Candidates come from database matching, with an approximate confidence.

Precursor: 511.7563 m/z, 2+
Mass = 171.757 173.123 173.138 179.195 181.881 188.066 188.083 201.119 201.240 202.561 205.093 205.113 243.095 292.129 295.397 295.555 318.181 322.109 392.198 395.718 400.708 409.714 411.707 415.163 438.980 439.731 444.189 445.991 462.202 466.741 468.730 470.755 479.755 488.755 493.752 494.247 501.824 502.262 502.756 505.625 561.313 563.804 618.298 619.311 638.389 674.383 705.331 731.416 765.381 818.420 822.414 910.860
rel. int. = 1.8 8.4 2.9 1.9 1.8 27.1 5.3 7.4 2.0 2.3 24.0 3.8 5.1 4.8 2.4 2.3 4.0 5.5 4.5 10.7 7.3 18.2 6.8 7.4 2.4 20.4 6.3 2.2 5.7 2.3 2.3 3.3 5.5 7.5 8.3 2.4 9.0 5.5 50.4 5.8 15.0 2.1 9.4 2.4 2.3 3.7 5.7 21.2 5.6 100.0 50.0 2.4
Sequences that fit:
1. GSM[+15.9949]GLRSLW	almost certain, 99%
PTMs: oxidation on M3; Elemental formula: C44H71N13O13S; Calculated monoisotopic mass: 1021.5015 Da; Precursor error: -3.4 ppm; Intensity explained: 56%; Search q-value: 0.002; Protein's organism: Homo sapiens; Neutral mass: 1021.498 Da
Peak labels:
205.093 y1
318.181 y2
400.708 b8-18^2
409.714 b8^2
439.731 y7^2
444.189 b5-18
462.202 b5
479.755 prec-64^2
502.756 prec-18^2
561.313 y4
618.298 b6
705.331 b7
731.416 y6
818.420 b8

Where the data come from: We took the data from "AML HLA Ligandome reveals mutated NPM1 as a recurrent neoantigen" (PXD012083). The material is from Homo sapiens. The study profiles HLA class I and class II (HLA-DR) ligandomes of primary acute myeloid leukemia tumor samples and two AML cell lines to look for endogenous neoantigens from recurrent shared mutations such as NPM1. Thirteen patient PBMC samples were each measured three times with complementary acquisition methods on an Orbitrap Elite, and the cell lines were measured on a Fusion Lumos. Experimental condition: material: peripheral blood mononuclear cells; clinical group: acute myeloid leukemia; extract: HLA-bound peptides (immunoprecipitation). Proteolytic digestion was not part of the sample preparation. Peptides were fragmented with CID.